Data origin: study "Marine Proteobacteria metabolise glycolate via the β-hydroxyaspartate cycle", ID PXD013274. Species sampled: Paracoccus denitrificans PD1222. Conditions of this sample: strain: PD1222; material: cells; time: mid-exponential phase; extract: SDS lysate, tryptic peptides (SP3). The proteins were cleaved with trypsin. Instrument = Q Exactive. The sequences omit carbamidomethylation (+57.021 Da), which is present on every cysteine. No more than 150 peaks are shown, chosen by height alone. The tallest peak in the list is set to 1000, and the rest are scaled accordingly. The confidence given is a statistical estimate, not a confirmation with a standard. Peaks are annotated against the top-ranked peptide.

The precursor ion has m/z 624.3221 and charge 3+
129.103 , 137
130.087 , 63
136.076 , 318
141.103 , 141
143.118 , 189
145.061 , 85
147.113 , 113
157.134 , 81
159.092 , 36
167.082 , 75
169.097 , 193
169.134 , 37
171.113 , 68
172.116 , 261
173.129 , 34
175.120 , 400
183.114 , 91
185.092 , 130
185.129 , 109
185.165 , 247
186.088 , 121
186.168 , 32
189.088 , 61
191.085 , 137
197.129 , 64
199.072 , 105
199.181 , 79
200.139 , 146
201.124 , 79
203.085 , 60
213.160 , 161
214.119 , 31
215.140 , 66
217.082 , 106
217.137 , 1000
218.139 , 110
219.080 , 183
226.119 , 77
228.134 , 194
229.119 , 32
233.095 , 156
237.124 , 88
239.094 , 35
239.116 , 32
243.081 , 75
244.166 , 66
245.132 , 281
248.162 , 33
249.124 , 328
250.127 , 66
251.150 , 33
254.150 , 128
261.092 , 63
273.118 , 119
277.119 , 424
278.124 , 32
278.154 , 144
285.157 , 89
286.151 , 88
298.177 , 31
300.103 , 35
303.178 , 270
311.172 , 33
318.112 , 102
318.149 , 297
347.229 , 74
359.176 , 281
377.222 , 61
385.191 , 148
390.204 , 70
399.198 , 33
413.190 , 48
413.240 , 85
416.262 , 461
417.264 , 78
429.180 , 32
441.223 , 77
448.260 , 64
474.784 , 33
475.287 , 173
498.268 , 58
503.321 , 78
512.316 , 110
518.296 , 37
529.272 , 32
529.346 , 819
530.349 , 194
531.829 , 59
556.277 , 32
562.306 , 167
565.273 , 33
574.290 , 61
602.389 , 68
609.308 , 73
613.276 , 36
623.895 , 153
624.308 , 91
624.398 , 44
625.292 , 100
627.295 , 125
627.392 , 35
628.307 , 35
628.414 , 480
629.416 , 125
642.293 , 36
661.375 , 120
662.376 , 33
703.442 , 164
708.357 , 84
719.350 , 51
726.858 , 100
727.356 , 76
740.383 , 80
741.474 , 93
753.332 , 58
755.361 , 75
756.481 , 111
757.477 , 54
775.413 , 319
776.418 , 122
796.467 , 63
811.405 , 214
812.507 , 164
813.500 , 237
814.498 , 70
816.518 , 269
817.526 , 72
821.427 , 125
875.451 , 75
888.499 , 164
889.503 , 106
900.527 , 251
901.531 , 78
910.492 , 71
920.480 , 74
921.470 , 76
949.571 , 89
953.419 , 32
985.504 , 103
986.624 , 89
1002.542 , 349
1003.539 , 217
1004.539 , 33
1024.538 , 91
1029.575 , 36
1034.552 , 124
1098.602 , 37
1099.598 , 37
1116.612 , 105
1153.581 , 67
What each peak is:
- y1 +R, 175.120
- y2 +Q, 303.178
- y3 +I, 416.262
- y4 +L, 529.346
- y5 +V, 628.414
- y6 +Q, 756.481
- y7 +G, 813.500
- y8 +S, 900.527
- y9 +E, 1029.575
- y10 +S, 1116.612
- b2 +FE, 277.119
- b3 +L, 390.204
- b6 +TTY, 755.361
- y2-NH3, 286.151
- y4-NH3, 512.316
- y7-NH3, 796.467
- y10-H2O, 1098.602
- b5-H2O, 574.290
- b8-H2O, 953.419
- a2, 249.124
- int(SGQ), 273.118
- int(GQV), 285.157
- Y immonium, 136.076
- a2 isotope, 250.127
- b2 isotope, 278.124
- y3 isotope, 417.264
- y4 isotope, 530.349
- y5 isotope, 629.416
- y7 isotope, 814.498
- y8 isotope, 901.531
- y10-H2O isotope, 1099.598
Best hit: FELTTYSESGQVLIQR
Reliability: 0.99
Competing matches: none close
Modifications: none | Mass error: -1.5 ppm | Cleavages seen: 12 of 15 | Observed mass: 1869.944 Da | Stretches of unproven order: F1-E2, T4-Y6